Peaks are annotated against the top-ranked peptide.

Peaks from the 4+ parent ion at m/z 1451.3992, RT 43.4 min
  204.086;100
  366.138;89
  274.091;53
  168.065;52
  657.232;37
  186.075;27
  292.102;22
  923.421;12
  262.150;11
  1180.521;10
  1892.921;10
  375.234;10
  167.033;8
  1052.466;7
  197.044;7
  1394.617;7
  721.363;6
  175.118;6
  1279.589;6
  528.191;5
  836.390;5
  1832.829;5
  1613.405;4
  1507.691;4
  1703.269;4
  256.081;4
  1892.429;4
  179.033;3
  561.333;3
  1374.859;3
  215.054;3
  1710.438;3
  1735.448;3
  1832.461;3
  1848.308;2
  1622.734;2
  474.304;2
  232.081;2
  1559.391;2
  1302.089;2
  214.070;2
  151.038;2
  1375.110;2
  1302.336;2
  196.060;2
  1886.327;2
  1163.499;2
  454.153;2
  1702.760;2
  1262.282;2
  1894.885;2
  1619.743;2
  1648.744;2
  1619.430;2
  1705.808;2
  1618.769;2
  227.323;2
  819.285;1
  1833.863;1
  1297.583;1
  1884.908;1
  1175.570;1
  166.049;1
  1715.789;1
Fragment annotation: no ion series assigned
First choice: not identified
Neutral mass: 5801.568 Da

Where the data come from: Sample conditions: material: plasma. Digested with trypsin. The experiment used HCD for fragmentation.